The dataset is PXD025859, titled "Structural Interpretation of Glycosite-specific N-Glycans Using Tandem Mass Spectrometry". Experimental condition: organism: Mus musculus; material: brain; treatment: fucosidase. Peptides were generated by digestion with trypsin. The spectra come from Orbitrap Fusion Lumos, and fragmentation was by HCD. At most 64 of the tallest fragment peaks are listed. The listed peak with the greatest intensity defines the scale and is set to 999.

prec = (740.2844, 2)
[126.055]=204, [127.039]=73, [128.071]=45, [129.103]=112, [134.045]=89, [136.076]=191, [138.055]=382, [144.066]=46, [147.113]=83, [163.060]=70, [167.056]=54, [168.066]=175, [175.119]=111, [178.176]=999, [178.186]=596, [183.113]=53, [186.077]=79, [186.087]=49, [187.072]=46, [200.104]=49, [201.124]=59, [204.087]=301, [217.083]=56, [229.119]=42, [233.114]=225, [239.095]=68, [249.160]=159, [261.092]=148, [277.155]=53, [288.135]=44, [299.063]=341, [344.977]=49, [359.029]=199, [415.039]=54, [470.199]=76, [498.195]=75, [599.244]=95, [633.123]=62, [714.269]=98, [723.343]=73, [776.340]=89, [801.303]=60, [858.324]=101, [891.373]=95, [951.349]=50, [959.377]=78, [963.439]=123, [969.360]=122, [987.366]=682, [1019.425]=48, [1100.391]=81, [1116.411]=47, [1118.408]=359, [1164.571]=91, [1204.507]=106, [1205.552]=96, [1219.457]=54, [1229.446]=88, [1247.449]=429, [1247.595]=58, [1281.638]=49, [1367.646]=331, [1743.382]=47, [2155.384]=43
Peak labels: 134.045 -> y1 | 233.114 -> y2 | 470.199 -> a5 | 498.195 -> b5 | 599.244 -> b6 | 714.269 -> b7 | 801.303 -> b8 | 858.324 -> b9 | 959.377 -> a10 | 969.360 -> b10-H2O | 987.366 -> b10 | 1100.391 -> b11-H2O | 1118.408 -> b11 | 1219.457 -> a12 | 1229.446 -> b12-H2O | 1247.449 -> b12
Sequence: GSSQ(deam)HTDSGEMEVD - fairly high
PTMs: deamidation on Q4 | Elemental formula: C56H86N16O29S | Theoretical neutral mass: 1478.5467 Da | Precursor mass error: +5.1 ppm | Explained intensity: 30% | Bond coverage: 9 of 13 | Species: Mus musculus | Precursor neutral mass: 1478.554 Da | Order not fixed by the main ion series: G1-H5